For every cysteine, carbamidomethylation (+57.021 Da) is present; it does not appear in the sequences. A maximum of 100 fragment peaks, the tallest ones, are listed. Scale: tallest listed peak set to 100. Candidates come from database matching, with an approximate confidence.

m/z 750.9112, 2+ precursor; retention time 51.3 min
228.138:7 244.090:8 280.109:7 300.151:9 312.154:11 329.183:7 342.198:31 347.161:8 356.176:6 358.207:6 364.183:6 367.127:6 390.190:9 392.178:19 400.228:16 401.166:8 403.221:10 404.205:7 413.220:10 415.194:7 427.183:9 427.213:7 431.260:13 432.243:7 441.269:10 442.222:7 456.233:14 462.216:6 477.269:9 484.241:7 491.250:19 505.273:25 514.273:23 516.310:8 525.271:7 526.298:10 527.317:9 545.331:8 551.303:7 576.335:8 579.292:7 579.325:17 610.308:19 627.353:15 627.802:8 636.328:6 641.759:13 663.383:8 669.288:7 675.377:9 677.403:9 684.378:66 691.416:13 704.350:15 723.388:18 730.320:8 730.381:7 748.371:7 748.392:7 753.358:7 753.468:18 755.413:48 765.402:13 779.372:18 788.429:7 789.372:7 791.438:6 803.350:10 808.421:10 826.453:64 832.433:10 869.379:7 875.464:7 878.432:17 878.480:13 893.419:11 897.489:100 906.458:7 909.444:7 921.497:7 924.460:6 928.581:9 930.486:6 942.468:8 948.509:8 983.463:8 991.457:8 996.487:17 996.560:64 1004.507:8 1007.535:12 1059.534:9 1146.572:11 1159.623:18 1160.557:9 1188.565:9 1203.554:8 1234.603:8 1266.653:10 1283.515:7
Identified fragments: [(342.198, "b3"), (392.178, "internal DLY"), (400.228, "y3"), (477.269, "a4"), (491.250, "internal DLYV"), (505.273, "b4"), (514.273, "y4"), (627.353, "y5"), (675.377, "b6"), (684.378, "y6"), (755.413, "y7"), (826.453, "y8"), (897.489, "y9"), (996.560, "y10"), (1159.623, "y11")]
Candidate peptides: {"LDLYVAAAGINPQR": "99%"}
Molecular formula: C67H109N19O20
Theoretical neutral mass: 1499.8096 Da
Matched intensity: 40%
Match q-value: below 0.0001

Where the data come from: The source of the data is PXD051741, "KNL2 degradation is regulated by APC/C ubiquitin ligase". Taxonomy: Arabidopsis thaliana. Recorded for this sample: extract: IgG bead affinity purification, in-gel tryptic digest. The protein sample was treated with trypsin for digestion. Spectra were acquired on maXis.